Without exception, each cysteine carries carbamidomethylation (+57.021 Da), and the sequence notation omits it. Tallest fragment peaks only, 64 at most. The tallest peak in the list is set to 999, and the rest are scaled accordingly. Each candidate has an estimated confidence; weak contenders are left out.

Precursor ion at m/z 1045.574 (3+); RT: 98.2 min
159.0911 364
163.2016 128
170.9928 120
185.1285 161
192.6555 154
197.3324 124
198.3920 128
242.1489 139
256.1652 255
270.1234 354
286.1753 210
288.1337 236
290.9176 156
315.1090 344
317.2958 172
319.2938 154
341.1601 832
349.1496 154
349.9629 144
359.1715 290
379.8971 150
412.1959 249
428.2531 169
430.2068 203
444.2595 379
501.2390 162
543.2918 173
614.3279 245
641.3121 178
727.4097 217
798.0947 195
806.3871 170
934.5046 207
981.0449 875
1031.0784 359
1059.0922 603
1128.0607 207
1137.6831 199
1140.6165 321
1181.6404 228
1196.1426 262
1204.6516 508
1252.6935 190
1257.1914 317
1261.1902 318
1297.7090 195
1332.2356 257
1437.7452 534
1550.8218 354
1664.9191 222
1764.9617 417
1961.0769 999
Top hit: WTAIAALQYGVPVTLIGEAVFSRCLSALK
Estimated probability: 90%
Could also be: none
Mods: only the fixed ones | Elemental formula: C145H232N36O39S | Theoretical neutral mass: 3133.6998 Da | Intensity explained: 65% | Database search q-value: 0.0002 | Source protein: 6-phosphogluconate dehydrogenase, decarboxylating (Pgd, P41572) | Position in protein: 264-292 | Protein's organism: Drosophila melanogaster | Measured neutral mass: 3133.700 Da | Order not fixed by the main ion series: W1-T2, G10-V11, P12-V13, T14-L15, G17-F21, S22-K29
Fragment ions: 1961.0769 is y18; 981.0449 is y18^2+; 341.1601 is b3-H2O; 1059.0922 is y20^2+; 1437.7452 is y13; 1204.6516 is y22^2+; 1764.9617 is y16; 159.0911 is imm. W; 270.1234 is b2-H2O; 1550.8218 is y14; 1140.6165 is y21^2+; 1261.1902 is y23^2+; 359.1715 is b3; 1196.1426 is y22-NH3^2+; 1332.2356 is y25^2+; 256.1652 is internal-AIA; 614.3279 is b6; 288.1337 is b2; 727.4097 is b7; 286.1753 is internal-TAI; 934.5046 is y8; 1252.6935 is y23-NH3^2+; 543.2918 is b5; 185.1285 is internal-AI; 349.1496 is internal-QYG; 242.1489 is internal-LQ

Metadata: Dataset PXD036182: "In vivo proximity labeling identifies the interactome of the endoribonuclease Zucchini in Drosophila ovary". Material from Drosophila melanogaster was analysed. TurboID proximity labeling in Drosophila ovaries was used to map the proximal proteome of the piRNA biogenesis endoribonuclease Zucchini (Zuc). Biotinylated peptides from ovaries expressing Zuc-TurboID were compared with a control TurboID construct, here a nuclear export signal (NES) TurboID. Experimental condition: material: ovary; extract: streptavidin-enriched biotinylated peptides. Enzyme: trypsin. Measured on Orbitrap Eclipse (HCD).